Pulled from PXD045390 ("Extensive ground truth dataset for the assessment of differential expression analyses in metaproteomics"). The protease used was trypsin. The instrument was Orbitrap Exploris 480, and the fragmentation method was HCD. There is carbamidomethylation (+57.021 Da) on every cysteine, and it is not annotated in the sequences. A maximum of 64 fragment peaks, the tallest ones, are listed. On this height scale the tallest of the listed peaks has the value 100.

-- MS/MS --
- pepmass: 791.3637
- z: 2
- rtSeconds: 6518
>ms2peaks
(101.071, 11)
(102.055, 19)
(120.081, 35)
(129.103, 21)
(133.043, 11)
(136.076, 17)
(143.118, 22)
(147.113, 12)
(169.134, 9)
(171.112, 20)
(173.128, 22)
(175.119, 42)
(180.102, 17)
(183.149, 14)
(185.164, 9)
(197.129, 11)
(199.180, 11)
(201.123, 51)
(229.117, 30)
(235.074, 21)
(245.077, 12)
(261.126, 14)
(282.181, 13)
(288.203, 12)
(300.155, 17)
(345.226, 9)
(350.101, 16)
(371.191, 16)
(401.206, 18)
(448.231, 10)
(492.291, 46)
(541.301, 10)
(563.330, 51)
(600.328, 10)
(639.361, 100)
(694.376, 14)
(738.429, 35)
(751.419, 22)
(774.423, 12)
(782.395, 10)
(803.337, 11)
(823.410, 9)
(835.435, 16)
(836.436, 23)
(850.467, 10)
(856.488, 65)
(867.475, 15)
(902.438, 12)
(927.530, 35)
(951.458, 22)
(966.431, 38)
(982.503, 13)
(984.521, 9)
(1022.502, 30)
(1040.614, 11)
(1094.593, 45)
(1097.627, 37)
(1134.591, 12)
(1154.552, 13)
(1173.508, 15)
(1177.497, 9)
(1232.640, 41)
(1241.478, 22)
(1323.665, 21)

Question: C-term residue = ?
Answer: Residue: arginine (R).

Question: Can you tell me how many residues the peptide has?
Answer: The peptide is 13 residues long.

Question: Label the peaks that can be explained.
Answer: 101.071 = imm(Q), 102.055 = imm(E), 120.081 = imm(F), 175.119 = y1, 235.074 = b2, 350.101 = b3, 448.231 = y3, 694.376 = y5, 823.410 = y6, 951.458 = y7, 1022.502 = y8, 1232.640 = y10

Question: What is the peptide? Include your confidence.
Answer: M(+15.99)SDPLAQEFVSWR (fairly high, 90%)
Likely also present: LSVQYHDEDEGDDEVFGFLR (3+), giving 201.123 = b2, 288.203 = y2, 492.291 = y4, 639.361 = y5, 738.429 = y6, 867.475 = y7, 982.503 = y8, 1154.552 = y10